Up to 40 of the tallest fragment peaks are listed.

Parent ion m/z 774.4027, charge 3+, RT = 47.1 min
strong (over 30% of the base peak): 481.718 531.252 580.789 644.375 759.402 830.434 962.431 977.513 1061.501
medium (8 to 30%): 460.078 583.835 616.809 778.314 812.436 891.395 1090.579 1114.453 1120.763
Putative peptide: M[Oxidation]PDVAM[Oxidation]TLAVVALFADGPTTIR [0.90]
Chemical formula: C102H169N25O32S2; Precursor mass error: +2.4 ppm; Intensity explained: 69%; Measured neutral mass: 2320.186 Da
Labelled peaks:
644.375 → y6
759.402 → y7
778.314 → b7
812.436 → y8-H2O
830.434 → y8
891.395 → b8
962.431 → b9
977.513 → y9
1061.501 → b10
1090.579 → y10

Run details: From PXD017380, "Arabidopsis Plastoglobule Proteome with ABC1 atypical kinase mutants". The sample originates from Arabidopsis thaliana. The study asks how loss of ABC1 atypical kinases changes the protein composition of chloroplast plastoglobules and thylakoids in Arabidopsis. Wild type and null mutants abc1k1, abc1k3 and abc1k6 were grown on soil, and plastoglobule and thylakoid proteins were separated on two gels (biological replicates). Each lane was cut into gel slices and analysed by label-free LC-MS/MS. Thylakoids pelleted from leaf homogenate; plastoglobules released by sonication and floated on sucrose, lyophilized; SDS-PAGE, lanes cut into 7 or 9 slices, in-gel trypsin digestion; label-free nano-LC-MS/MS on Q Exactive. Experimental condition: strain: Col-0; time: 2.5 weeks growth; medium: soil, 16 hour photoperiod. Protease used: trypsin. Data acquired on Q Exactive.